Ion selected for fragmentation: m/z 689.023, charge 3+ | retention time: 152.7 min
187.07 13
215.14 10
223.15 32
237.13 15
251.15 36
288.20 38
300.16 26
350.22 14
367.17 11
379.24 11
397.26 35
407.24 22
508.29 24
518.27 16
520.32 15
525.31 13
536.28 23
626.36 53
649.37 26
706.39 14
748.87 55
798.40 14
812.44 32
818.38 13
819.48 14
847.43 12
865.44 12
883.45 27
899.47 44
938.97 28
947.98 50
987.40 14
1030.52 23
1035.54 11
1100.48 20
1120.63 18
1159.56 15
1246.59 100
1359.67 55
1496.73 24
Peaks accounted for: 397.26 = y3, 525.31 = y4, 626.36 = y5, 812.44 = y6, 899.47 = y7, 1030.52 = y8, 1159.56 = y9, 1246.59 = y10, 1359.67 = y11, 1496.73 = y12, 748.87 = y12++, 798.40 = y13++, 883.45 = y15++, 947.98 = y16++, 300.16 = b3, 706.39 = b7, 819.48 = b8, 1035.54 = b10, 518.27 = b10++, 379.24 = y3-H2O, 508.29 = y4-NH3, 938.97 = y16-H2O++, 187.07 = int. EG, 223.15 = int. HI-CO, 237.13 = int. VH, 251.15 = int. HI, 350.22 = int. LVH, 367.17 = int. TQH, 407.24 = int. GLVH
Assignment: GIEGLVHISEMSWTQHIK
How sure: 99%
Modifications: none
Chemical formula: C92H145N25O27S
Theoretical neutral mass: 2064.0462 Da
Share of listed intensity explained: 80%
Protein: 30S ribosomal protein S1 (rpsA, Q8KFN4)
Residues: 290-307
Species: Chlorobaculum tepidum
Observed mass: 2064.047 Da
Stretches of unproven order: G1-I2, G4-L5, H16-K18

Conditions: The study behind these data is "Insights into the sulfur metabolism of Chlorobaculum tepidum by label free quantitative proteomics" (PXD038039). The sample is from Chlorobaculum tepidum TLS. The sample was digested using trypsin. Dissociation method: HCD.